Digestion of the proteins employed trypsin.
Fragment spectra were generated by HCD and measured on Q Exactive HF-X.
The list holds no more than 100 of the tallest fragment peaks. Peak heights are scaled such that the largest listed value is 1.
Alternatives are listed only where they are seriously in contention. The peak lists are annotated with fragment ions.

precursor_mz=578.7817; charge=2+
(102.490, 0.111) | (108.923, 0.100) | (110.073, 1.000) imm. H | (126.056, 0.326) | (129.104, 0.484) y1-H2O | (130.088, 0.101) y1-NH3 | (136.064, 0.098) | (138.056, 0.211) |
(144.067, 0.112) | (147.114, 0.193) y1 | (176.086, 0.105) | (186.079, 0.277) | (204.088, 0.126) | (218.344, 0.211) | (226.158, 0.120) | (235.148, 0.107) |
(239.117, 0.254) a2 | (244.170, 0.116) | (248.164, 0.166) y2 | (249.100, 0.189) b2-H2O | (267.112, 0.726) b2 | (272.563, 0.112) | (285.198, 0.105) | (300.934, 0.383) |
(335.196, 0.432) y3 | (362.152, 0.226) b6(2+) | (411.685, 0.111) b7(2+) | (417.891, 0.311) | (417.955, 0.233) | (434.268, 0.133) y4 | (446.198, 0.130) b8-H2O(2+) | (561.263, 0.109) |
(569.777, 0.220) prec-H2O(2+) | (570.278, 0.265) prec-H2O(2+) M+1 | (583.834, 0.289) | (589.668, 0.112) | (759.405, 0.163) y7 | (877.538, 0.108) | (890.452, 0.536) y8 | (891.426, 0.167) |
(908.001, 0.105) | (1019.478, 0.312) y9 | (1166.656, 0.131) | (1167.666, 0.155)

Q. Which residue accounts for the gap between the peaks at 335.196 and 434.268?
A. The interval measures 99.072 and matches valine (V), residue mass 99.068.

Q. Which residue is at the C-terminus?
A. Lysine, K.

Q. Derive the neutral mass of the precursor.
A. (m/z − 1.00728) × 2 = 1155.549 Da.

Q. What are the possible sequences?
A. HEMSHTVSTK, probability 0.99

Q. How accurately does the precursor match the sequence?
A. The calculated m/z is 578.7744, so the error is +12.6 ppm.

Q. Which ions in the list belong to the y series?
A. y1, y2, y3, y4, y7, y8 and y9.

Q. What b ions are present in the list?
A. b2, b6 and b7.

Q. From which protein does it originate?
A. Chaperonin GroEL (groL, A0AB35G257, Leuconostoc gelidum), residues 131 to 140 (other genes whose proteins hold it: 2).